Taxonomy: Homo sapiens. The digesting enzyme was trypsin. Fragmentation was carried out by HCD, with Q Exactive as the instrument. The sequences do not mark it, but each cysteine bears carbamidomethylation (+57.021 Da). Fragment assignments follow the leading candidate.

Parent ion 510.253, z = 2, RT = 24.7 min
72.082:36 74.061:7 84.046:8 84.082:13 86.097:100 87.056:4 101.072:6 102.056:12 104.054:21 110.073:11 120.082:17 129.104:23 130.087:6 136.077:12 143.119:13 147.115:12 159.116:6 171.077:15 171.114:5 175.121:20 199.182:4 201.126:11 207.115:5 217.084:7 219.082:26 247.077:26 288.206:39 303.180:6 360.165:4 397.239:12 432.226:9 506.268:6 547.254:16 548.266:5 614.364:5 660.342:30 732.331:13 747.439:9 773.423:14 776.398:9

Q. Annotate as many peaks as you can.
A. 84.05 [E-H2O immonium] | 86.10 [L/I immonium] | 101.07 [Q immonium] | 102.06 [E immonium] | 104.05 [M immonium] | 175.12 [y1] | 219.08 [a2] | 247.08 [b2] | 303.18 [y2] | 360.17 [b3] | 432.23 [y3] | 547.25 [y4] | 660.34 [y5] | 773.42 [y6]

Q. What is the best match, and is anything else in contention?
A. DMILDEQR
Certainty: very high, 99%

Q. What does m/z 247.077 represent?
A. m/z 247.077 is due to b2, that is, the first 2 residues (DM), charge 1+.

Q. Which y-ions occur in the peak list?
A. y1, y2, y3, y4, y5 and y6.